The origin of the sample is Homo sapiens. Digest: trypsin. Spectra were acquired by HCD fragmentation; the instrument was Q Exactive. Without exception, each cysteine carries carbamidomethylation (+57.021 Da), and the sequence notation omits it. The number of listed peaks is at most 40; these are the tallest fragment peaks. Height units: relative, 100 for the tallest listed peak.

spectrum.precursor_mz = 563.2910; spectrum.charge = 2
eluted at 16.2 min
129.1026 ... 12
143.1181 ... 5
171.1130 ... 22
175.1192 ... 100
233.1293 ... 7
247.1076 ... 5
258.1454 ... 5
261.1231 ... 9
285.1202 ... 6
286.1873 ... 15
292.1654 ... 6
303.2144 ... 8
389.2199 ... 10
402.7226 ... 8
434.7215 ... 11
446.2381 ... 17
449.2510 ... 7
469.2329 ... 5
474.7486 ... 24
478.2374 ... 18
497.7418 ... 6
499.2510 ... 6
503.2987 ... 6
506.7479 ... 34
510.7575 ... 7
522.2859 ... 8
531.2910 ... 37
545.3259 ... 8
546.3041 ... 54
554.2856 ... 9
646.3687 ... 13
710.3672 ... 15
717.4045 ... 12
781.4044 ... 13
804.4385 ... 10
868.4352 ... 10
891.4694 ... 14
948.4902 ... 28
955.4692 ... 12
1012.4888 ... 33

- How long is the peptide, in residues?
  Peptide length = 10 residues.

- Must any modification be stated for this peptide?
  Yes, it bears oxidation on M6.

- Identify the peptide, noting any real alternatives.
  - IGSSAM[Oxidation]PYKR - 95%

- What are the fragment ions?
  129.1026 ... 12 unknown
143.1181 ... 5 a2
171.1130 ... 22 b2
175.1192 ... 100 y1
233.1293 ... 7 internal PY-CO
247.1076 ... 5 unknown
258.1454 ... 5 b3
261.1231 ... 9 internal PY
285.1202 ... 6 unknown
286.1873 ... 15 y2-NH3
292.1654 ... 6 internal YK
303.2144 ... 8 y2
389.2199 ... 10 internal PYK
402.7226 ... 8 y7-CH4SO++
434.7215 ... 11 y7++
446.2381 ... 17 y8-CH4SO++
449.2510 ... 7 y3-NH3
469.2329 ... 5 y8-H2O++
474.7486 ... 24 y9-CH4SO++
478.2374 ... 18 y8++
497.7418 ... 6 y9-H2O++
499.2510 ... 6 b6-CH4SO
503.2987 ... 6 unknown
506.7479 ... 34 y9++
510.7575 ... 7 unknown
522.2859 ... 8 unknown
531.2910 ... 37 precursor-CH4SO++
545.3259 ... 8 unknown
546.3041 ... 54 y4-NH3
554.2856 ... 9 precursor-H2O++
646.3687 ... 13 y5-CH4SO
710.3672 ... 15 y5
717.4045 ... 12 y6-CH4SO
781.4044 ... 13 y6
804.4385 ... 10 y7-CH4SO
868.4352 ... 10 y7
891.4694 ... 14 y8-CH4SO
948.4902 ... 28 y9-CH4SO
955.4692 ... 12 y8
1012.4888 ... 33 y9

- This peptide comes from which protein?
  Adenylosuccinate lyase (ADSL, P30566), residues 287 to 296.